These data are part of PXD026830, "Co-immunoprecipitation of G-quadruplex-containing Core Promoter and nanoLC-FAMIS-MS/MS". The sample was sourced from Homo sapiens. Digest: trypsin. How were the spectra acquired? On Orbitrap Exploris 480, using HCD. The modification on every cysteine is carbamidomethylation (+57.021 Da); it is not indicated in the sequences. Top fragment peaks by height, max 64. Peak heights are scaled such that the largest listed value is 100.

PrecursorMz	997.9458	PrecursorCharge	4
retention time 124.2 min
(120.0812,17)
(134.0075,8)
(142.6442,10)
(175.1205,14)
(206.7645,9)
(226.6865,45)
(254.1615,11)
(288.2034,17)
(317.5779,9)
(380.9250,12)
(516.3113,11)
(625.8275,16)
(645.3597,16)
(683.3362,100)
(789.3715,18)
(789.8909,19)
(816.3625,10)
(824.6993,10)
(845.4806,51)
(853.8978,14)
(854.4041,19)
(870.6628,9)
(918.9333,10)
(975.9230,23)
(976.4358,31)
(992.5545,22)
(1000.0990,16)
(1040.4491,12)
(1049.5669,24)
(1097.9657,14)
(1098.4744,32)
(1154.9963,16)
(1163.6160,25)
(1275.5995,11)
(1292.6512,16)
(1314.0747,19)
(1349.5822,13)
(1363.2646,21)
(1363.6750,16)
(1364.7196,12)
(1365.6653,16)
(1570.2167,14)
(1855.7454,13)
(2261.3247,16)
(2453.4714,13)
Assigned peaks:
b11^2: 683.3362
y7: 845.4806
b18^2+i: 1098.4744
y10: 1163.6160
y9: 1049.5669
b16^2: 975.9230
y8: 992.5545
b14^2+i: 854.4041
b13^2: 789.3715
imm F: 120.0812
y2: 288.2034
b19^2: 1154.9963
y5: 645.3597
y12: 1363.6750
b11: 1365.6653
y11: 1292.6512
b10^2: 625.8275
b18^2: 1097.9657
y1: 175.1205
b14^2: 853.8978
b17^2: 1040.4491
y11-17: 1275.5995
b2: 254.1615
y4: 516.3113
Possible sequences:
* RPWRPEEAVEDPDEEDEDNTSEAENGFSLEEVLR (prob. 99%)
Modified residues: none; Elemental formula: C167H250N46O68; Calculated monoisotopic mass: 3987.7519 Da; Error: +0.6 ppm; Backbone bonds with an ion: 19 of 33; Order not shown by the fragments: R1-P2, W3-E10, P12-D13, E15-D16, T20-E22, S28-L29, E31-V32